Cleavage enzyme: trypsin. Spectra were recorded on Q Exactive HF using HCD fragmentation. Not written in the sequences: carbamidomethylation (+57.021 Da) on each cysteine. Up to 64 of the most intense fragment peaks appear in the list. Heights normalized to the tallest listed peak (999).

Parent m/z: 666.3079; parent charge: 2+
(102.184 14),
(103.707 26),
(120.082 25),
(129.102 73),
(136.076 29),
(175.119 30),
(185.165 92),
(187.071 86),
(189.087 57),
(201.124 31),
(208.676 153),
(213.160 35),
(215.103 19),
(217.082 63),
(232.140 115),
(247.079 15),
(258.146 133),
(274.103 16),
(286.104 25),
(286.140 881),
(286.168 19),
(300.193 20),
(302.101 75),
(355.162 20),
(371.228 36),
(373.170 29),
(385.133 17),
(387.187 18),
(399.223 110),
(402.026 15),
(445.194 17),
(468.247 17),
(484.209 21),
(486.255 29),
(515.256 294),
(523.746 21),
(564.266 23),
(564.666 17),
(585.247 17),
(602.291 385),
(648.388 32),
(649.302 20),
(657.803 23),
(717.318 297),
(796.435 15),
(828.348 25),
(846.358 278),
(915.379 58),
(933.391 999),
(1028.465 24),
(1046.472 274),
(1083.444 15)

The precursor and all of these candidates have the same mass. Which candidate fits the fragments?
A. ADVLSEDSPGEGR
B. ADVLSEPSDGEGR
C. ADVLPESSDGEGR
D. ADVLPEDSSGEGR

A = ADVLSEDSPGEGR.

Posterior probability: 99%
Identified fragments: y(1) = 175.12, internal VL-CO = 185.17, b(2) = 187.07, internal SE-CO = 189.09, internal LS = 201.12, internal VL = 213.16, internal DV = 215.10, internal SE = 217.08, y(2) = 232.14, a(3) = 258.15, b(3) = 286.14, internal VLS = 300.19, a(4) = 371.23, b(4) = 399.22, internal LSED = 445.19, b(5)-H2O = 468.25, b(5) = 486.26, y(5) = 515.26, y(10)²⁺ = 523.75, y(11)-H2O²⁺ = 564.27, y(6) = 602.29, prec-NH3²⁺ = 657.80, y(7) = 717.32, y(8)-H2O = 828.35, y(8) = 846.36, y(9)-H2O = 915.38, y(9) = 933.39, y(10)-H2O = 1028.47, y(10) = 1046.47